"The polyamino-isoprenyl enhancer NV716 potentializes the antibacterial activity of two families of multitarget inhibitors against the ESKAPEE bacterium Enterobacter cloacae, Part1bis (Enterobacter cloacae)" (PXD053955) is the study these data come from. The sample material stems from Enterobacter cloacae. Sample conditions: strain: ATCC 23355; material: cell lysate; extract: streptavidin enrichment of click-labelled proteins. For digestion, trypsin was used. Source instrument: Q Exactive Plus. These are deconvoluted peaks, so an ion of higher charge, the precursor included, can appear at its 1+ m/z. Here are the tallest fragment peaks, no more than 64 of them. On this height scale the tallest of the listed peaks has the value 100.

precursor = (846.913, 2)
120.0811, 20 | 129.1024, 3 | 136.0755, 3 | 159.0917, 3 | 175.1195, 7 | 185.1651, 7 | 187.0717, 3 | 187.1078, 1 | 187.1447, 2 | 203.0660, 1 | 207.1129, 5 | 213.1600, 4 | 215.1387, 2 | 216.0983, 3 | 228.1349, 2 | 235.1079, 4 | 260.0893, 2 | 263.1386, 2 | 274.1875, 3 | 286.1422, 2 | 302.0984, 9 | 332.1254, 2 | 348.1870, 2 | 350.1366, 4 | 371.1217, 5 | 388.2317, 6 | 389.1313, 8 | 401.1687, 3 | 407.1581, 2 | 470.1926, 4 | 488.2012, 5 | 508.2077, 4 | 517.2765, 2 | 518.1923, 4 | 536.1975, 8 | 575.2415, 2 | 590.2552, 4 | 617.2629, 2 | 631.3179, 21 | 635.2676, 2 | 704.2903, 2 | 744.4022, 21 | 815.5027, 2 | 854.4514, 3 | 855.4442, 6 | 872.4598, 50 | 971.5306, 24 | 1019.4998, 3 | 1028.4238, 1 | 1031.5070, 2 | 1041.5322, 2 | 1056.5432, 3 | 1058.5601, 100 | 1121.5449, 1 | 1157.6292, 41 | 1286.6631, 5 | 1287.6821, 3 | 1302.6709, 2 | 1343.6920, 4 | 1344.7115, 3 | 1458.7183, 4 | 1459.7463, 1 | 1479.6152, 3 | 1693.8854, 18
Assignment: FSDGEVSVQINENVR [firm]
PTMs: none; Theoretical neutral mass: 1691.8115 Da; Matched intensity: 80%; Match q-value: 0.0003; Protein match: Ribose-phosphate pyrophosphokinase (prs, A0A0P8J226); Neutral mass: 1691.811 Da; Stretches of unproven order: F1-S2
Fragment matches: 120.08 is F immonium; 175.12 is y1; 187.07 is internal GE; 187.11 is internal VS; 203.07 is internal SD; 207.11 is a2; 228.13 is internal VQ; 235.11 is b2; 260.09 is internal SDG; 274.19 is y2; 286.14 is internal GEV; 302.10 is internal DGE; 332.13 is b3-18; 350.14 is b3; 388.23 is y3; 389.13 is internal SDGE; 401.17 is internal DGEV; 407.16 is b4; 508.21 is a5; 517.28 is y4; 518.19 is b5-18; 536.20 is b5; 617.26 is b6-18; 631.32 is y5; 635.27 is b6; 704.29 is b7-18; 744.40 is y6; 854.45 is y7-18; 872.46 is y7; 971.53 is y8; 1041.53 is y9-17; 1058.56 is y9; 1157.63 is y10; 1286.66 is y11; 1343.69 is y12; 1458.72 is y13